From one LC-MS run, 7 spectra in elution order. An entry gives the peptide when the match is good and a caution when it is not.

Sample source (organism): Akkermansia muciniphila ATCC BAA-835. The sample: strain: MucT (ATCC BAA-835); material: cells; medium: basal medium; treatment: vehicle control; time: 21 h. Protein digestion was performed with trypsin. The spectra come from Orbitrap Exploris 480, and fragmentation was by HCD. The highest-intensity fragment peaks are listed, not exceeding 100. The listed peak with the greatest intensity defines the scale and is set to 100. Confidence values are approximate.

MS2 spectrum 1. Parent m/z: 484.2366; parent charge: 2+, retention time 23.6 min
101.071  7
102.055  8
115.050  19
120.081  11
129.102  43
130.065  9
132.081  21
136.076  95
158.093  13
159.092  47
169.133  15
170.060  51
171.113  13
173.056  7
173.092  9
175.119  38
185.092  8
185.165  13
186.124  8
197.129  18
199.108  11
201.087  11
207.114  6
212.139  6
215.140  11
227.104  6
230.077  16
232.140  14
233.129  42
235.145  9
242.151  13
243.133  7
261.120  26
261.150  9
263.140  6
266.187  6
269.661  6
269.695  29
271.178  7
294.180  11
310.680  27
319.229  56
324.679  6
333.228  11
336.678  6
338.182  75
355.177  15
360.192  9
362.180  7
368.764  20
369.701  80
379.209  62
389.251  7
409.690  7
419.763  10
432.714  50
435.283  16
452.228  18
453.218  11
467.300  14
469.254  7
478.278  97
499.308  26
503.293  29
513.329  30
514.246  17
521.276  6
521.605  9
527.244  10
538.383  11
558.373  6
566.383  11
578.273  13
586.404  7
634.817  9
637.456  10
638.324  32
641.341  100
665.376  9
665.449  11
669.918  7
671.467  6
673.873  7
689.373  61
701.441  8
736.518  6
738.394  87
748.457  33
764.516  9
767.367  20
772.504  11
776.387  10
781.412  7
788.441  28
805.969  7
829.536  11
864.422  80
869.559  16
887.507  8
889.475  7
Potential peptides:
1. GGDPYVFGR (confidence 99%)
Cleavages seen: 7 of 8
Observed mass: 966.459 Da
Residues the ladder does not order: none
Peak annotations:
b2: 115.050
immonium F: 120.081
immonium Y: 136.076
y1-NH3: 158.093
y1: 175.119
b3: 230.077
y2: 232.140
int. PYV: 360.192
y3-NH3: 362.180
y6++: 369.701
y3: 379.209
y4: 478.278
y5: 641.341
y6: 738.394
Probably co-isolated: ARKPIVVWNITR, charge 3, m/z 484.97; its peaks: y3 389.251, y4 503.293, b6 665.449, y5 689.373, b7 764.516, y6 788.441, y7 887.507

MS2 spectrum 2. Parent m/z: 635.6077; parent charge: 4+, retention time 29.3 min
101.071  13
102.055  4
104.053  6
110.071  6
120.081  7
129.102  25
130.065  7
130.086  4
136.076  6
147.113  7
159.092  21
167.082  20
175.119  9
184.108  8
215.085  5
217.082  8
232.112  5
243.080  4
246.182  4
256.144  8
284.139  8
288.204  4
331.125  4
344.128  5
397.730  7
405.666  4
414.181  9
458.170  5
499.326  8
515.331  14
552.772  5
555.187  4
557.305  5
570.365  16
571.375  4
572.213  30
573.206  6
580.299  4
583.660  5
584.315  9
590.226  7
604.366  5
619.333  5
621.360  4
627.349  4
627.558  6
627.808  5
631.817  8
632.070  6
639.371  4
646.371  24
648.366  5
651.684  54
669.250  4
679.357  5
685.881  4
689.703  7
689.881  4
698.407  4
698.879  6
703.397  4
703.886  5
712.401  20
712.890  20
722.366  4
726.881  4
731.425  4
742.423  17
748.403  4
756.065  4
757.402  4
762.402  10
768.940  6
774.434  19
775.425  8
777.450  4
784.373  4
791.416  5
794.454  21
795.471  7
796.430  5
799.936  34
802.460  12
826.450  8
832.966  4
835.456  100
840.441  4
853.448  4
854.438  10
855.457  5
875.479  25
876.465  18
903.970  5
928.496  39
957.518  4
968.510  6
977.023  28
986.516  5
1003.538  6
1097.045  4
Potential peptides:
1. KLSGIAPQKGNISELQTQMNLIR (confidence 99%)
Cleavages seen: 12 of 22
Observed mass: 2538.402 Da
Residues the ladder does not order: K1-I5, P7-Q8, K9-I12, S13-E14, N20-L21
Peak annotations:
immonium Q: 101.071
immonium E: 102.055
immonium M: 104.053
y1: 175.119
y2: 288.204
b5: 499.326
y4: 515.331
b6: 570.365
b12++: 604.366
b13-NH3++: 639.371
y5: 646.371
b14-H2O++: 703.397
b14-NH3++: 703.886
b14++: 712.401
y6-NH3: 757.402
b15++: 768.940
y6: 774.434
b8: 795.471
b16++: 832.966
y7: 875.479
y16-NH3++: 928.496
y17-NH3++: 977.023
y8-NH3: 986.516
y8: 1003.538
Probably co-isolated: QMTDNPWADIERKYPINSHVK, charge 4, m/z 636.32; its peaks: y1 147.113, y2 246.182, y5 584.315, b5 590.226, y7 794.454, y8 957.518

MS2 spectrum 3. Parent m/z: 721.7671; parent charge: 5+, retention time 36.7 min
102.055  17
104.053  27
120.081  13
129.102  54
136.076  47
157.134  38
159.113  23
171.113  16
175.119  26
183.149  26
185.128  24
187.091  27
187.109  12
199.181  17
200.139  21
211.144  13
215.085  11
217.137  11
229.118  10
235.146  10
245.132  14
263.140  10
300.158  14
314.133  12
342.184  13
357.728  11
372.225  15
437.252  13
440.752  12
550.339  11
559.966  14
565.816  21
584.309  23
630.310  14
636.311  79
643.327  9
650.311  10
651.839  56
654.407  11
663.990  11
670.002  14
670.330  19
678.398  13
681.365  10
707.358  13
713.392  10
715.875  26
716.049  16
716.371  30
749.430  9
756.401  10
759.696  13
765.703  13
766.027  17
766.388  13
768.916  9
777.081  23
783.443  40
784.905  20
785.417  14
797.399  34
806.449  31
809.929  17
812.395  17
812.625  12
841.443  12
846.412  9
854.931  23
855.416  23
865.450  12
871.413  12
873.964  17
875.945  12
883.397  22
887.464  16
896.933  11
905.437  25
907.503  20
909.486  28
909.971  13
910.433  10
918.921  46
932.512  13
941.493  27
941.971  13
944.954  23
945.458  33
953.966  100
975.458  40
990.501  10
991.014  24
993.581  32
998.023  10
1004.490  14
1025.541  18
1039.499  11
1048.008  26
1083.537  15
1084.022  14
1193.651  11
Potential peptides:
1. AKPIMLEPIMSVEASTPTDYQGDIMGDLNRRR (confidence 99%)
Cleavages seen: 16 of 31
Observed mass: 3603.799 Da
Residues the ladder does not order: A1-K2, P3-L6, M10-V12, E13-A14, T18-D19, G22-D23, I24-D27, L28-R31
Peak annotations:
immonium E: 102.055
immonium M: 104.053
immonium Y: 136.076
y1: 175.119
b2: 200.139
int. VEA: 300.158
int. PTD: 314.133
int. PIM: 342.184
y5++: 357.728
b8++: 440.752
y9++: 565.816
int. PIMLE: 584.309
y16+++: 636.311
y11-NH3++: 643.327
y11++: 651.839
b6: 654.407
int. PIMLEP: 681.365
y12-NH3++: 707.358
y12++: 715.875
y12++ M+1: 716.371
y20+++: 765.703
b7: 783.443
y13++: 797.399
y23+++: 871.413
y15-NH3++: 896.933
y15++: 905.437
y16-H2O++: 944.954
y16-NH3++: 945.458
y16++: 953.966
b9: 993.581
y17++: 1004.490
y18-NH3++: 1039.499
y18++: 1048.008
b11-H2O: 1193.651

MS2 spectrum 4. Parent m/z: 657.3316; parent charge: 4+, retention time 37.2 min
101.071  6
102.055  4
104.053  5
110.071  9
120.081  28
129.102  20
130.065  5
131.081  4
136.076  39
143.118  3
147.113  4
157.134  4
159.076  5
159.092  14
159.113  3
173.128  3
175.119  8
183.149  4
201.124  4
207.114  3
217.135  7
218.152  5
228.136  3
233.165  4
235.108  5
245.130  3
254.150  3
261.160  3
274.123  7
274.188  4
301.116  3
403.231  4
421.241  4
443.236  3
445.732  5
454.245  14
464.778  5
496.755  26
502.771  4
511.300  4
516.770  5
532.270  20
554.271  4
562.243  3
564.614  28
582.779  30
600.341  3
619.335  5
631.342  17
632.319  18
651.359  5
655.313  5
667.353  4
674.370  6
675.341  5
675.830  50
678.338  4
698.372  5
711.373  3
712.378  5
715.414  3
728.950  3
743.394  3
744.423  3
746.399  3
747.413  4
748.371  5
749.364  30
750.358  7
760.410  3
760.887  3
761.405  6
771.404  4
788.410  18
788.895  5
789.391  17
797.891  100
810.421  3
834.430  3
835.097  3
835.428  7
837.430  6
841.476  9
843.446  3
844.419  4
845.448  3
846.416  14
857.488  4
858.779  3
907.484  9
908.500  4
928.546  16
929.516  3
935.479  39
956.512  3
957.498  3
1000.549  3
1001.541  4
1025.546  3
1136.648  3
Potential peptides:
1. FILHYNFPPFSVGDTGRFGGQNR (confidence 99%)
Cleavages seen: 15 of 22
Observed mass: 2625.297 Da
Residues the ladder does not order: F1-I2, L3-H4, T15-G16, F18-N22
Peak annotations:
immonium Q: 101.071
immonium H: 110.071
immonium F: 120.081
int. TG-CO: 131.081
immonium Y: 136.076
int. TG: 159.076
y1: 175.119
int. FS-CO: 207.114
int. FP-CO: 217.135
a2: 233.165
int. FS: 235.108
int. FP: 245.130
b2: 261.160
y9++: 496.755
b4: 511.300
b8++: 516.770
y10++: 554.271
int. HYNF: 562.243
y16+++: 564.614
y11++: 582.779
y12++: 632.319
b5: 674.370
y13++: 675.830
y6: 678.338
y14++: 749.364
a6: 760.410
b6: 788.410
y15-H2O++: 788.895
y21+++: 789.391
y15++: 797.891
y7: 834.430
y16++: 846.416
a7: 907.484
b7: 935.479

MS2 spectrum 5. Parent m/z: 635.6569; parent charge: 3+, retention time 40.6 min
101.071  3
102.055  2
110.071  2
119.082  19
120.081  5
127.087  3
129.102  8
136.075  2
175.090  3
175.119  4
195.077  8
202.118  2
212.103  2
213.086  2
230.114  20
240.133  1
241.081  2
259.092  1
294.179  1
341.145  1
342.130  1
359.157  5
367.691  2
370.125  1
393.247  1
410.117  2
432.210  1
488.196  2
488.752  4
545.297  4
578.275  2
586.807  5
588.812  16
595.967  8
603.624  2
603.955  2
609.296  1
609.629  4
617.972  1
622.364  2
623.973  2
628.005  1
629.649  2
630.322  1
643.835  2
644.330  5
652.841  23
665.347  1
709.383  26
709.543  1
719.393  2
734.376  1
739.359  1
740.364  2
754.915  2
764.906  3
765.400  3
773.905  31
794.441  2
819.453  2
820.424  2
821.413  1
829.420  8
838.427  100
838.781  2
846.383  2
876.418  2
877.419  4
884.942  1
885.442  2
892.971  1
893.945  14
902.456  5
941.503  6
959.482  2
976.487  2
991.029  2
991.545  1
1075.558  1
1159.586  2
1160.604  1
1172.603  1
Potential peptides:
1. TQEELQSLLERAMNSR (confidence 99%)
Cleavages seen: 12 of 15
Observed mass: 1903.949 Da
Residues the ladder does not order: A12-S15
Peak annotations:
immonium Q: 101.071
immonium E: 102.055
y1: 175.119
a2: 202.118
b2-H2O: 212.103
b2-NH3: 213.086
b2: 230.114
int. EE-H2O: 241.081
int. EE: 259.092
b3-H2O: 341.145
b3-NH3: 342.130
b3: 359.157
y6++: 367.691
y7++: 432.210
b4: 488.196
y8++: 488.752
y9++: 545.297
y5: 578.275
y10++: 588.812
precursor-H2O+++: 629.649
y11-H2O++: 643.835
y11-NH3++: 644.330
y11++: 652.841
y12++: 709.383
y6: 734.376
y13-H2O++: 764.906
y13++: 773.905
y14-H2O++: 829.420
y14++: 838.427
y7-NH3: 846.383
y15-NH3++: 893.945
y15++: 902.456
y8-NH3: 959.482
y10-NH3: 1159.586

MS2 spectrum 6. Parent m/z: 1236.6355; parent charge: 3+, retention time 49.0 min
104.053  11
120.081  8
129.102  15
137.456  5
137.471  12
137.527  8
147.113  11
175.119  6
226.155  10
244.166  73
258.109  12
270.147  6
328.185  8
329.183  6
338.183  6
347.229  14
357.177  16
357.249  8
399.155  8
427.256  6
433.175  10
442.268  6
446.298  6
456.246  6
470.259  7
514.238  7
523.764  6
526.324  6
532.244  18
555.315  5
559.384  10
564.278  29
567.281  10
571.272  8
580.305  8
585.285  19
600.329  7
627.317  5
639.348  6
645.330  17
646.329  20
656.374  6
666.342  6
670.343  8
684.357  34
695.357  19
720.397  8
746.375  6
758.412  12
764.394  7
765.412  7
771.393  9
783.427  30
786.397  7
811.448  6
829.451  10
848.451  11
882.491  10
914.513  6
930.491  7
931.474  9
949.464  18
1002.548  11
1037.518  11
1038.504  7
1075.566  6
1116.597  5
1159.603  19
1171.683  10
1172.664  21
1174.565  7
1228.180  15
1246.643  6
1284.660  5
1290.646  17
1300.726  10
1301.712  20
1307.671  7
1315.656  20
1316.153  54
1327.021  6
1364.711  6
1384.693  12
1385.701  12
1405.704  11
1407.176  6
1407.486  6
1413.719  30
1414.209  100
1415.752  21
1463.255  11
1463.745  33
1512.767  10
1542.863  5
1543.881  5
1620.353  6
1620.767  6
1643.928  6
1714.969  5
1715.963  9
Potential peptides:
1. AGEVLDVVVPVPSWQFTNSAVQPLHSWSIPEYR (confidence 99%)
Cleavages seen: 16 of 32
Observed mass: 3706.885 Da
Residues the ladder does not order: A1-E3, P10-V11, P12-V21, P23-L24, S26-W27, S28-I29, P30-E31
Peak annotations:
immonium F: 120.081
y1: 175.119
b3: 258.109
int. VLD: 328.185
a4: 329.183
y2: 338.183
b4: 357.177
int. VLDV: 427.256
a5: 442.268
b5: 470.259
y4: 564.278
b6-H2O: 567.281
b6: 585.285
b7-H2O: 666.342
b7: 684.357
int. PVPSWQ: 695.357
y6-H2O: 746.375
y6: 764.394
b8-H2O: 765.412
b8: 783.427
b9: 882.491
y8: 1037.518
y9: 1174.565
y22++: 1315.656
y22++ M+1: 1316.153
y11: 1384.693
y11 M+1: 1385.701
y24++: 1413.719
y25++: 1463.255
b27-H2O++: 1463.745
y12: 1512.767
Probably co-isolated: ATMEVILATKIEGLGAEADLVTVK, charge 2, m/z 1236.69; its peaks: y1 147.113, y3 347.229, b4 433.175, y4 446.298, b5 532.244, y5 559.384, b6 645.330, b7 758.412, b8 829.451, y10 1002.548, b11 1171.683, b12 1300.726, y16 1643.928, y17 1714.969

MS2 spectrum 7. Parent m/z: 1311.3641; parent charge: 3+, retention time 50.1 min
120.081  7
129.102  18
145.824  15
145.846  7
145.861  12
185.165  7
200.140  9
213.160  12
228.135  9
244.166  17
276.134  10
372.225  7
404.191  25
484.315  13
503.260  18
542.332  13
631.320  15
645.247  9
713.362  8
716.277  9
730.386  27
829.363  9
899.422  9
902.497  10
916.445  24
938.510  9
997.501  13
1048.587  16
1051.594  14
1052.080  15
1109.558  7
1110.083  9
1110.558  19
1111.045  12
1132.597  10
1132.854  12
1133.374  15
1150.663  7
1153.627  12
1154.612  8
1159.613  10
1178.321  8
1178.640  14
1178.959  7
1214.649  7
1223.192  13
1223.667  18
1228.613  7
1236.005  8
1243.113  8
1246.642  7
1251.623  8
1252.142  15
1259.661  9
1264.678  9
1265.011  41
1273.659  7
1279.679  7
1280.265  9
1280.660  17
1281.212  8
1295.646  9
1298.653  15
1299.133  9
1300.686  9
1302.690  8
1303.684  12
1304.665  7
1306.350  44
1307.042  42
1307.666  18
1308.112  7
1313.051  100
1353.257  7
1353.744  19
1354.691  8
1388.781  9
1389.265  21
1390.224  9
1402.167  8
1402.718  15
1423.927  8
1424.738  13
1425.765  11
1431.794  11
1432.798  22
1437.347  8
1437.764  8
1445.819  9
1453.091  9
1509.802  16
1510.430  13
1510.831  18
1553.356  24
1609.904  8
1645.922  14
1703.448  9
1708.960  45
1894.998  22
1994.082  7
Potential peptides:
1. AASGDQDALSQLAFIKVDWLKENPANVIETLKQYR (confidence 60%)
Observed mass: 3931.070 Da
Peak annotations:
immonium F: 120.081
b7: 645.247
b8: 716.277
b9: 829.363
y17++: 1051.594
y12: 1431.794